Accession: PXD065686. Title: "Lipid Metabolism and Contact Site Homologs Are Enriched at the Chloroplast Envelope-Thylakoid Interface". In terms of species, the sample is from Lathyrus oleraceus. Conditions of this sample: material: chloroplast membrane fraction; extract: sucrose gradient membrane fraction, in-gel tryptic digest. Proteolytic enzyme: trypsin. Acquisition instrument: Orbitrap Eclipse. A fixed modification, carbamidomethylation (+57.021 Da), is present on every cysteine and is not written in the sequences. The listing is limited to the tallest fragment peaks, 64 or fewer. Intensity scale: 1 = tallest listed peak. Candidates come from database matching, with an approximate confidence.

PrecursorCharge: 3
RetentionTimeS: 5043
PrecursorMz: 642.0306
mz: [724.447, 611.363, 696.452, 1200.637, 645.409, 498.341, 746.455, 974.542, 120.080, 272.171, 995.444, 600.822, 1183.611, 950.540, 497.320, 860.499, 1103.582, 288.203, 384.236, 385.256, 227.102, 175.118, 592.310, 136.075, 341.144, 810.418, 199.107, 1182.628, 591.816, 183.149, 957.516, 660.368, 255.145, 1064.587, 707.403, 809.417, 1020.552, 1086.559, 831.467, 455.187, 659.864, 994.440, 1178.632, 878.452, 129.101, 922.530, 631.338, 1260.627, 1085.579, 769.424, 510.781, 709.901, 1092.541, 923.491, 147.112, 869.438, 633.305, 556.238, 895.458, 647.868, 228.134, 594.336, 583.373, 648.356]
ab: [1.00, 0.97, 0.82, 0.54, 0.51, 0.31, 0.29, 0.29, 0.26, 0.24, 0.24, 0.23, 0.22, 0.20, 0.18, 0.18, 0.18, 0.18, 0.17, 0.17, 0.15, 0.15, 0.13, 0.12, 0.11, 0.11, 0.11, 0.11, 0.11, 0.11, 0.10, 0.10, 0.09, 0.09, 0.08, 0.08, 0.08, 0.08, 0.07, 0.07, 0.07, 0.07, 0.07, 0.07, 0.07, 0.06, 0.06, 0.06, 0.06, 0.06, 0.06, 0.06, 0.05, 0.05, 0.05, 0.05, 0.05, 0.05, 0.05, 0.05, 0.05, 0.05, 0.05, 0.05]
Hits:
1) RLNINIPENNTFLLPR 0.99
Modifications: none; Matched intensity: 80%; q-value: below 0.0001; Protein: DNA-directed RNA polymerase subunit beta (rpoB, D5MAK7); Residues whose order the peaks leave open: R1-N3
Interpreted peaks: 120.08 -> imm. F; 175.12 -> y1; 199.11 -> internal PE-CO; 227.10 -> internal PE; 228.13 -> internal LN; 255.15 -> y2-NH3; 272.17 -> y2; 341.14 -> internal PEN; 384.24 -> b3; 385.26 -> y3; 455.19 -> internal PENN; 497.32 -> b4; 498.34 -> y4; 556.24 -> internal PENNT; 591.82 -> y10-H2O 2+; 592.31 -> y10-NH3 2+; 594.34 -> b5-NH3; 600.82 -> y10 2+; 611.36 -> b5; 631.34 -> b11-H2O 2+; 645.41 -> y5; 648.36 -> y11-H2O 2+; 696.45 -> a6; 724.45 -> b6; 746.46 -> y6; 860.50 -> y7; 950.54 -> b8; 957.52 -> y8-NH3; 974.54 -> y8; 1064.59 -> b9; 1085.58 -> y9-H2O; 1086.56 -> y9-NH3; 1103.58 -> y9; 1178.63 -> b10; 1182.63 -> y10-H2O; 1183.61 -> y10-NH3; 1200.64 -> y10